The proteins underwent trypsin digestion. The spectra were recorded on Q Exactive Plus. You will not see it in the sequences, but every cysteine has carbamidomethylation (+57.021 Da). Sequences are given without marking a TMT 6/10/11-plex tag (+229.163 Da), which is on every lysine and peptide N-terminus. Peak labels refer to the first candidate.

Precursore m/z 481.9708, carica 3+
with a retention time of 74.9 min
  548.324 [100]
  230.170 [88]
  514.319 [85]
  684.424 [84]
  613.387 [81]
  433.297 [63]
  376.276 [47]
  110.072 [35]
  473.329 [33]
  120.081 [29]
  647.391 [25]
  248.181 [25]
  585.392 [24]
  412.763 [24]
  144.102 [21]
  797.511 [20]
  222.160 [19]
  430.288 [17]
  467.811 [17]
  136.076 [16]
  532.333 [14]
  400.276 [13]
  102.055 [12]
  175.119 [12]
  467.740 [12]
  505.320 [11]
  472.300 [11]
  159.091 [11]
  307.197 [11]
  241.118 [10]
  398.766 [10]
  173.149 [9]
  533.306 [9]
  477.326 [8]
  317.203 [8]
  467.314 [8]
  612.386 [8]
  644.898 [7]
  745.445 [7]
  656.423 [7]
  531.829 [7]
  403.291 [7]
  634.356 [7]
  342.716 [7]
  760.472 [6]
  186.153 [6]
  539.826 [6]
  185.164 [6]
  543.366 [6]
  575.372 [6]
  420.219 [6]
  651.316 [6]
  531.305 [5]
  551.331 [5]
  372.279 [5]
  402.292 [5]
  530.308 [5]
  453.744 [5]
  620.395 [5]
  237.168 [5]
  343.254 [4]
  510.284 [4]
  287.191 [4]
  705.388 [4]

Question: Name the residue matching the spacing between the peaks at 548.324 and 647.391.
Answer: The match is valine (V): gap 99.067, residue mass 99.068.

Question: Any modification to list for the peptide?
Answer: Yes: deamidation on N8.

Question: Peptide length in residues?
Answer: The peptide has 10 residues.

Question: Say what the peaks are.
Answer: 376.276 = y1+ +K; 433.297 = y2+ +G; 548.324 = y3+ +N[Deamidated]; 647.391 = y4+ +V; 760.472 = y5+ +L; 287.191 = b1+ +G; 400.276 = b2+ +I; 514.319 = b3+ +N; 613.387 = b4+ +V; 684.424 = b5+ +A; 797.511 = b6+ +L; 372.279 = a2+; 585.392 = a4+; 230.170 = cleaved tag

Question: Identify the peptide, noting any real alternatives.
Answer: GINVALVN[Deamidated]GK (near certain)

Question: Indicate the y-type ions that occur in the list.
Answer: y1, y2, y3, y4 and y5.

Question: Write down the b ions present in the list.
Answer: b1, b2, b3, b4, b5 and b6.

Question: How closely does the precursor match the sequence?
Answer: The calculated m/z is 481.9694, so the error is +3.0 ppm.